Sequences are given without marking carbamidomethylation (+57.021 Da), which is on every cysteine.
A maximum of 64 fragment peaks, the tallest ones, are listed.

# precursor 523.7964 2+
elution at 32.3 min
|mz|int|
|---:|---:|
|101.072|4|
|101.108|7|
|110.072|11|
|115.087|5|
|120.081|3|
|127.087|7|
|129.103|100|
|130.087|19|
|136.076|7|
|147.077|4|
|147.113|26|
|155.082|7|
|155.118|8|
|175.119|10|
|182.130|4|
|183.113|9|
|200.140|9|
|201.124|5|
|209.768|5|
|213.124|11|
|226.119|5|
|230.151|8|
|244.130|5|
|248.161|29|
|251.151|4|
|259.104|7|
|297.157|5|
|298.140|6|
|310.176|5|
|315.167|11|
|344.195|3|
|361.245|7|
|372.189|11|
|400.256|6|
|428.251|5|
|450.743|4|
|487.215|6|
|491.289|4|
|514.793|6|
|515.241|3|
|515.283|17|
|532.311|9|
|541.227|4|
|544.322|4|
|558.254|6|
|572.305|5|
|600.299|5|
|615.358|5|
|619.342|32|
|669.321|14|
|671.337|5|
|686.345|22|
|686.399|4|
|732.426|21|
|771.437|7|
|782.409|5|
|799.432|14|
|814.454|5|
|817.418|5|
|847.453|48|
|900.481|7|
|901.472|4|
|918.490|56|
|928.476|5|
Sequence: KADISGNITK
Match probability: 99%
Chemical formula: C44H79N13O16
Calculated mass: 1045.5768 Da
Matched intensity: 77%
Backbone bonds with an ion: 9 of 9
Protein match: Glycolipid transfer protein (GLTP, Q9NZD2)
Residues: 46-55
Organism: Homo sapiens
Order not shown by the fragments: none
Peak assignments:
101.11  a1+
129.10  y1-H2O+
130.09  y1-NH3+
147.11  y1+
182.13  b2-H2O+
183.11  b2-NH3+
200.14  b2+
201.12  int(IS)
230.15  y2-H2O+
248.16  y2+
259.10  int(SGN)
297.16  b3-H2O+
298.14  b3-NH3+
310.18  y6++
315.17  b3+
361.25  y3+
372.19  int(ISGN)
400.26  a4+
428.25  b4+
450.74  b9++
514.79  precursor-H2O++
515.28  b5+
532.31  y5+
572.31  b6+
619.34  y6+
669.32  b7-NH3+
686.35  b7+
732.43  y7+
771.44  a8+
782.41  b8-NH3+
799.43  b8+
847.45  y8+
900.48  b9+
901.47  y9-NH3+
918.49  y9+

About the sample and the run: The sample derives from Homo sapiens. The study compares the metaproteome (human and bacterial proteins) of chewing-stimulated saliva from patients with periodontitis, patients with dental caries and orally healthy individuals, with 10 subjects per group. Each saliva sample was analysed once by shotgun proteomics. Experimental condition: material: stimulated saliva; extract: LysC and trypsin digest; method: nano-LC C18 reversed phase, Q Exactive HF, top12 DDA HCD. The method of fragmentation was HCD.